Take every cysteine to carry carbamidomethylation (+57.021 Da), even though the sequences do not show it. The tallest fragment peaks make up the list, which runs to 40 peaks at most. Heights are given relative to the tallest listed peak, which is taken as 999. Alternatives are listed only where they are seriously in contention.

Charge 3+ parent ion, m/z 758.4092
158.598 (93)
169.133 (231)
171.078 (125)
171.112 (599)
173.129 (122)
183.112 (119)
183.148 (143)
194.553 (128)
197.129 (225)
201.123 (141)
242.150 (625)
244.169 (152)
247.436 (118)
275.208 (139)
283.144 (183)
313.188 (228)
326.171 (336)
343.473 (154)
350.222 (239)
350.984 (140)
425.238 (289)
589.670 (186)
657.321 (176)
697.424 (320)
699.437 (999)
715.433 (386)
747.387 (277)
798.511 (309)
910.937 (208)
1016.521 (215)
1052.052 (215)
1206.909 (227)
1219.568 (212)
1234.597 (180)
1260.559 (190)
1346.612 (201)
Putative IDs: unassigned
Precursor neutral mass: 2272.206 Da

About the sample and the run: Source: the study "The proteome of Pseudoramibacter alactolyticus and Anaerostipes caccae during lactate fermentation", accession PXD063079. Organisms in this study: Anaerostipes caccae and Pseudoramibacter alactolyticus. Sample conditions: material: cells; time: mid-exponential phase. The protease used was trypsin. Setup: Q Exactive, HCD.